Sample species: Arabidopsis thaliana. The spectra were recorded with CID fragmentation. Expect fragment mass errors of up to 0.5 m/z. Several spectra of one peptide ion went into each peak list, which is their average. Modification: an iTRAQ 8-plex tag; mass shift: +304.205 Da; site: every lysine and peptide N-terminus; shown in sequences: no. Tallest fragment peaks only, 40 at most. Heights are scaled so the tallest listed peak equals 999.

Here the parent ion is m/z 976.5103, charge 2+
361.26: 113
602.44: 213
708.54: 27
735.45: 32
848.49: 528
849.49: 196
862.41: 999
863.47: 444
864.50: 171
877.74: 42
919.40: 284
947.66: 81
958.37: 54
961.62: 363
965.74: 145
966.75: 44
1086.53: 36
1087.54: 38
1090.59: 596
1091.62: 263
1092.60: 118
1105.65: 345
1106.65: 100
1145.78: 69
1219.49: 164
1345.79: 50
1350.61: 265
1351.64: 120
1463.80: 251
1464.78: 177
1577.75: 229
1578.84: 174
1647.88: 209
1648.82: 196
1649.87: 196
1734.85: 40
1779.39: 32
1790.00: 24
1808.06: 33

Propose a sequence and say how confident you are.
* AILMDLEPGTMDSVR, 99%

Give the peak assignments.
361.26: y3, 602.44: b3, 708.54: y6, 848.49: b5, 849.49: b5 13C, 862.41: y8, 863.47: y8 13C, 961.62: b6, 1086.53: y10-H2O, 1087.54: y10-NH3, 1090.59: b7, 1091.62: b7 13C, 1219.49: y11, 1345.79: b10, 1350.61: y12, 1351.64: y12 13C, 1463.80: y13, 1464.78: y13 13C

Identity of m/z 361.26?
Identity of m/z 361.26: y3 - the last 3 residues (SVR), charge 1+.

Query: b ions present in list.
b3, b5, b6, b7 and b10.

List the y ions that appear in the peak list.
y3, y6, y8, y11, y12 and y13.

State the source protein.
Tubulin beta-6 chain (TUBB6, P29514), residues 63 to 77.